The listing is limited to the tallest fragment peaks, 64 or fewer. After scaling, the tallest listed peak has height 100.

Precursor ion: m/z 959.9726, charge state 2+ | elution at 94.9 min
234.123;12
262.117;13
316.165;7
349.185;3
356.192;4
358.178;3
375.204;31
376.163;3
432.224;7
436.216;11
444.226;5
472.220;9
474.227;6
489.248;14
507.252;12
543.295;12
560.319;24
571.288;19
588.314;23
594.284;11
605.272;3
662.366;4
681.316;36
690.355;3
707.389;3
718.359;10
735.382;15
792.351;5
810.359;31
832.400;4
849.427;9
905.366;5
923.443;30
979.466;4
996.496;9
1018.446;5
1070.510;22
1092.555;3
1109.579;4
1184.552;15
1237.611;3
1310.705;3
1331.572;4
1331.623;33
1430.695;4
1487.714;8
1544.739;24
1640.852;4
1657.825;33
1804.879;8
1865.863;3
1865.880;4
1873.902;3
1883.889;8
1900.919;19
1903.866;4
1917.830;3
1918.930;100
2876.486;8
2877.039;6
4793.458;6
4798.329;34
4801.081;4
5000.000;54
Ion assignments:
y3: 349.185
y4: 436.216
y5: 507.252
y6: 594.284
y7: 681.316
y8: 810.359
y9: 923.443
y10: 1070.510
y11: 1184.552
y12: 1331.623
y13: 1430.695
y14: 1487.714
y15: 1544.739
y16: 1657.825
y17: 1804.879
b2: 262.117
b3: 375.204
b4: 432.224
b5: 489.248
b6: 588.314
b7: 735.382
b8: 849.427
b9: 996.496
b10: 1109.579
y8-H2O: 792.351
b3-NH3: 358.178
b5-NH3: 472.220
b6-NH3: 571.288
b7-NH3: 718.359
b8-NH3: 832.400
b9-NH3: 979.466
b10-NH3: 1092.555
a2: 234.123
a6: 560.319
a7: 707.389
p: 1918.930
Proposed peptide: NFLGGVFNFLESSASSSR
Est. probability: 99%
Modified residues: none
Share of listed intensity explained: 73%
Backbone bonds with an ion: 15 of 17
Measured neutral mass: 1917.931 Da
Order not fixed by the main ion series: S16-R18

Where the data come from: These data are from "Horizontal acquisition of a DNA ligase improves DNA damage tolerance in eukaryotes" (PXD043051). Source species: Adineta vaga. Recorded for this sample: material: whole animal soluble protein extract. For digestion, trypsin was used. The instrument in this experiment was timsTOF Pro.